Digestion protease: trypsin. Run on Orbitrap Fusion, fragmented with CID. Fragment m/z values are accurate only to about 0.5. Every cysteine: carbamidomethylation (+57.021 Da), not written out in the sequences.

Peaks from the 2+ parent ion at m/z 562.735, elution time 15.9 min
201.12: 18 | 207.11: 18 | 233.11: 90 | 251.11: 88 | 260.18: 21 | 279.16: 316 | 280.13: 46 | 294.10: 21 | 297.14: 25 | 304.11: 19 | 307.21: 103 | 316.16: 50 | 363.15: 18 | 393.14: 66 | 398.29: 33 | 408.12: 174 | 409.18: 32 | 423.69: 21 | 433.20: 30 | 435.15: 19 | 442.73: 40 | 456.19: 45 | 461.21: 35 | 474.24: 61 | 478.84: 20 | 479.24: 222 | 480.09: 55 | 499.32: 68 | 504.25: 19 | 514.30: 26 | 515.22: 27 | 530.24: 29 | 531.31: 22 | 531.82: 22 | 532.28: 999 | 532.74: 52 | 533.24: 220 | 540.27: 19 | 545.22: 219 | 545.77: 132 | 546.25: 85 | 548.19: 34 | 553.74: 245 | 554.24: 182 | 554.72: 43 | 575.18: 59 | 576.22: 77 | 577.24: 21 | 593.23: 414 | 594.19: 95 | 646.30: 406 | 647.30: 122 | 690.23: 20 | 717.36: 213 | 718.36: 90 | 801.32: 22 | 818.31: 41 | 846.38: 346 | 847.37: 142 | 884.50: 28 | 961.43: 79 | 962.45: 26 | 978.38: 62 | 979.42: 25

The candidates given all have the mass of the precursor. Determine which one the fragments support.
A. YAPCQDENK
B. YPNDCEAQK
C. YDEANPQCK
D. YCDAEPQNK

C
The matched b and y ions number 2 for A, 2 for B, 15 for C and 3 for D.

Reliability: secure, 99%
Peak labels: a2+ 251.11, b2+ 279.16, y2+ 307.21, b3+ 408.12, b3+ isotope 409.18, y7++ 423.69, y3+ 435.15, b4-H2O+ 461.21, b4+ 479.24, b4+ isotope 480.09, y4-H2O+ 514.30, y4-NH3+ 515.22, y4+ 532.28, prec-H2O++ 553.74, b5-H2O+ 575.18, b5-NH3+ 576.22, b5-NH3+ isotope 577.24, b5+ 593.23, b5+ isotope 594.19, y5+ 646.30, y5+ isotope 647.30, b6+ 690.23, y6+ 717.36, y6+ isotope 718.36, b7-NH3+ 801.32, b7+ 818.31, y7+ 846.38, y7+ isotope 847.37, b8+ 978.38, b8+ isotope 979.42